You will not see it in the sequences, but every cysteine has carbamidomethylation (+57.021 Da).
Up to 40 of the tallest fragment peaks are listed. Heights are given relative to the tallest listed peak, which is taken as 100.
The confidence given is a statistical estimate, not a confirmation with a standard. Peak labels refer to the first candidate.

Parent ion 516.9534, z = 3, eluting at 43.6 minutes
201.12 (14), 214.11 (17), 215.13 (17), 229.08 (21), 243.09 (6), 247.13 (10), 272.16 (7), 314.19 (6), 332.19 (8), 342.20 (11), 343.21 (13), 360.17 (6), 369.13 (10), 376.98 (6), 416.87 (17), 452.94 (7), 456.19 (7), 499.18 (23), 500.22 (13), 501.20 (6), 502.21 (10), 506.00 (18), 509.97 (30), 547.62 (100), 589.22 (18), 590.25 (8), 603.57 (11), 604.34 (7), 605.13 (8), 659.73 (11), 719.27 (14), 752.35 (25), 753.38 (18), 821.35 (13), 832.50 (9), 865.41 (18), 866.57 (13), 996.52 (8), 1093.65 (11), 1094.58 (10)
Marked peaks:
  332.19 y3 +GKK
  502.21 y5 +GI
  589.22 y6 +S
  752.35 y7 +Y
  376.98 y7^2+
  865.41 y8 +I
  996.52 y9 +M
  499.18 y9^2+
  1093.65 y10 +P
  547.62 y10^2+
  214.11 b2 +NV
  343.21 b3 +E
  456.19 b4 +L
  314.19 y3-18
  590.25 y6 isotope
  866.57 y8 isotope
Likeliest peptide: NVELPMIYSGIGKK (prob. 0.99)
Monoisotopic mass: 1547.8382 Da
Precursor mass error: +0.1 ppm
Share of listed intensity explained: 49%
Taxon: Bacillus subtilis
Observed mass: 1547.838 Da
Stretches of unproven order: N1-V2, G10-I11, G12-K14

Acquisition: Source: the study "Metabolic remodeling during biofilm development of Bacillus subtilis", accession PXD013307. The sample was sourced from Bacillus subtilis subsp. subtilis NCIB 3610 = ATCC 6051 = DSM 10. Sample details: strain: NCIB 3610; material: pellicle biofilm cells; time: 28 h. Enzyme used for proteolysis: trypsin. The technique used to fragment the peptides was HCD. Low-resolution MS/MS; allow 0.5 m/z on fragment masses.